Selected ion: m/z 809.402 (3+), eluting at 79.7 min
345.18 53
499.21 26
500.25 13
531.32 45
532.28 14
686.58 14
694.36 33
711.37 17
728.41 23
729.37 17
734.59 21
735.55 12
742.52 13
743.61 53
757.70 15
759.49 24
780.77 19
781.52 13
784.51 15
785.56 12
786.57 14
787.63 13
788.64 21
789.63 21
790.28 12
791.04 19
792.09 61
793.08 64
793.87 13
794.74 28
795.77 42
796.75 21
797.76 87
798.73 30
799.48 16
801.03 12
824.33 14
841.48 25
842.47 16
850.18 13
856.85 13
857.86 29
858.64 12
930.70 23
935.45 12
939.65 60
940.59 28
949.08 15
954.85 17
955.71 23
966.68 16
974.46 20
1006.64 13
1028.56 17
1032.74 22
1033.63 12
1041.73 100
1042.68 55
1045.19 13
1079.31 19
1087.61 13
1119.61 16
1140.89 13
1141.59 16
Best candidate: QNWLWIGTSTELDTSYWPTK - probable, 90%
Calculated mass: 2425.1590 Da
Order not fixed by the main ion series: Q1-W5, G7-L12, D13-T14, P18-K20
Labelled peaks: y3 at 345.18, y8²⁺ at 499.21, y4 at 531.32, y4 M+1 at 532.28, y5 at 694.36, b5-NH3 at 711.37, b5 at 728.41, y6 at 781.52, b6 at 841.48, b6 M+1 at 842.47, y15²⁺ at 850.18, b16-H2O²⁺ at 939.65, b17²⁺ at 1041.73

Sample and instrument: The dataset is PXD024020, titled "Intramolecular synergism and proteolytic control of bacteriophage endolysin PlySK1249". The study covers Streptococcus agalactiae FSL S3-026 and Streptococcus dysgalactiae subsp. equisimilis SK1249. enzyme=trypsin. MS2 resolution: low (0.5 m/z tolerance).